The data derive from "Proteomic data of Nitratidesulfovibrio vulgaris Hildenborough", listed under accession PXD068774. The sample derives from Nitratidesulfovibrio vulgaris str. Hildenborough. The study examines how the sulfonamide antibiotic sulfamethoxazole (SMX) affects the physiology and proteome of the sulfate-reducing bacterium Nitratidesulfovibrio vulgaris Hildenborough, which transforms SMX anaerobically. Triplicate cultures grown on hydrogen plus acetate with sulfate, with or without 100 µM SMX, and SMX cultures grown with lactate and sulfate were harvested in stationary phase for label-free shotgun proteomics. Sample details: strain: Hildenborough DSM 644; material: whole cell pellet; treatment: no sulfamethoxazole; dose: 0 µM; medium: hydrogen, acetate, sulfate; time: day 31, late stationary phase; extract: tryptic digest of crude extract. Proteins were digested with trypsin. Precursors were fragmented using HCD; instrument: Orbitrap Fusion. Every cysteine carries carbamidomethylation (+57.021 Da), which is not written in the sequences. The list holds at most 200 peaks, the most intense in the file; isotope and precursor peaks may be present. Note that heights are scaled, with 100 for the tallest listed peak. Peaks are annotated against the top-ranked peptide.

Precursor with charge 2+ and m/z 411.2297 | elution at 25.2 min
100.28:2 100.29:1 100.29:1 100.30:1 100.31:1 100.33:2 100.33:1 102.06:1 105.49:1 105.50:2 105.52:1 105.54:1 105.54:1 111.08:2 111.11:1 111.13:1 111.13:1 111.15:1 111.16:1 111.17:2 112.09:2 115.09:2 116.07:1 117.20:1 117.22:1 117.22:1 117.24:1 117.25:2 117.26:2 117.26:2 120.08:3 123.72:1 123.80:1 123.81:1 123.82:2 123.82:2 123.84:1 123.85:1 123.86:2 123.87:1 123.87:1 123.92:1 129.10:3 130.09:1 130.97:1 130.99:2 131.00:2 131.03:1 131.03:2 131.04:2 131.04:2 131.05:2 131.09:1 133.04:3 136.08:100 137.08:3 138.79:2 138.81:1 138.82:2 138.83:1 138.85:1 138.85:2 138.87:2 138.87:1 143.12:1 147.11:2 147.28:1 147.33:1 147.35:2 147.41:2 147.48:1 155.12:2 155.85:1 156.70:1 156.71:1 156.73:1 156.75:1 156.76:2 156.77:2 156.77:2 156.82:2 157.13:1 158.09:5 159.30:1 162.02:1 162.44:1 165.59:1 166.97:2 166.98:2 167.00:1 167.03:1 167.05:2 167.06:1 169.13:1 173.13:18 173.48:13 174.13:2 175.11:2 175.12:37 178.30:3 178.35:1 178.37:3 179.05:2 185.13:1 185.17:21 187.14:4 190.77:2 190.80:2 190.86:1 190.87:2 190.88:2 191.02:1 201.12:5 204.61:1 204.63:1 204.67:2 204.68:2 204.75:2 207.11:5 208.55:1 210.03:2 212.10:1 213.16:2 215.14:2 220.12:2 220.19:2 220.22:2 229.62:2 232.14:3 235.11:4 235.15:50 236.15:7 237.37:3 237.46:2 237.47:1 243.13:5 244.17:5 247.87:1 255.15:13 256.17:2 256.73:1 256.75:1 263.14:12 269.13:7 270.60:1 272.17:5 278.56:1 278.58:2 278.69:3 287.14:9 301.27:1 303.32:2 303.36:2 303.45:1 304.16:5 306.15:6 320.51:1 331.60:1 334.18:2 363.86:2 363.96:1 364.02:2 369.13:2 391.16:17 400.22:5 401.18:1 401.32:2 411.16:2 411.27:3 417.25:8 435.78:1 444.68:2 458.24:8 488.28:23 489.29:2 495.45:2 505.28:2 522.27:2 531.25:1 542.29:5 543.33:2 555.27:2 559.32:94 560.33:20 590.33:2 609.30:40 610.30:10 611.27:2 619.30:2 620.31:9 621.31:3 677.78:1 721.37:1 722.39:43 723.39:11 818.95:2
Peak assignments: y1 +R 175.12, y2 +E 304.16, y3 +I 417.25, y4 +A 488.28, y5 +A 559.32, y6 +Y 722.39, b2 +VY 263.14, b3 +A 334.18, y1-NH3 158.09, y2-NH3 287.14, y3-NH3 400.22, y5-NH3 542.29, a2 235.15, AI-CO internal 157.13, AI internal 185.13, YA-CO internal 207.11, IE-CO internal 215.14, YA internal 235.11, IE internal 243.13, AAI internal 256.17, YAA internal 306.15, imm E 102.06, imm R-NH3 112.09, imm Y 136.08, imm Y M+1 137.08, a2 M+1 236.15, y4 M+1 489.29, y5 M+1 560.33, y6 M+1 723.39
Match: VYAAIER
Confidence in the match: 0.99
PTMs: none
Formula: C37H60N10O11
Monoisotopic mass: 820.4443 Da
Precursor mass error: +0.7 ppm
Matched intensity: 53%
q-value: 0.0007
Observed mass: 820.445 Da
Stretches of unproven order: none